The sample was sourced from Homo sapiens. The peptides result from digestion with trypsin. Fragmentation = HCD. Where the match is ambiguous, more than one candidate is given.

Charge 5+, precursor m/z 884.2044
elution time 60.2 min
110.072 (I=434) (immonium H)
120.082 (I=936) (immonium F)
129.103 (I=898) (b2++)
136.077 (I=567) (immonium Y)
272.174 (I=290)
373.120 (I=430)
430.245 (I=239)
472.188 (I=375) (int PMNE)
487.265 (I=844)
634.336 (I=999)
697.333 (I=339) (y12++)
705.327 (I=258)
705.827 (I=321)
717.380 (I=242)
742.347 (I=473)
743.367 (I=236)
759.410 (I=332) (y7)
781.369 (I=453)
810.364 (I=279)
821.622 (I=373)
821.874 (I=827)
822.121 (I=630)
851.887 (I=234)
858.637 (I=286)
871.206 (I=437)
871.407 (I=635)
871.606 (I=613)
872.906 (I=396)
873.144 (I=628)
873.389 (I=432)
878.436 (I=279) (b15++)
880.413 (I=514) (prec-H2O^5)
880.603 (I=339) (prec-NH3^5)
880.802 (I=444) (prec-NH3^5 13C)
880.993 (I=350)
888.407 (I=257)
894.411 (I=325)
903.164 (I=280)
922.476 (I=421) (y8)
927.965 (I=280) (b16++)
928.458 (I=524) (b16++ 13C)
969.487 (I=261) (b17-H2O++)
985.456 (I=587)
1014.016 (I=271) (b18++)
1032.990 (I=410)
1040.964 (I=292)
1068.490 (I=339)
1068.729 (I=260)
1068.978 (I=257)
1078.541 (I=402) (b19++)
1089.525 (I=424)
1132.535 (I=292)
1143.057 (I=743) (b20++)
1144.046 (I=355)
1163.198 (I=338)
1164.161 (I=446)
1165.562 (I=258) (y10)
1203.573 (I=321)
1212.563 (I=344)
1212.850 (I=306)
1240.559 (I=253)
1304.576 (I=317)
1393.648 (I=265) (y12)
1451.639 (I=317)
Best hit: KKEFEELIDSNHDGIVTAEELESYMDPMNEYNALNEAK as its M+1 isotope - 0.90
Protein: 45 kDa calcium-binding protein (SDF4, Q9BRK5)
Location: 283-320
Organism: Homo sapiens
Neutral mass: 4415.986 Da (M+1 peak)
Order not shown by the fragments: E3-I15, T17-A18, L21-D26, P27-M28, N29-E30, N32-K38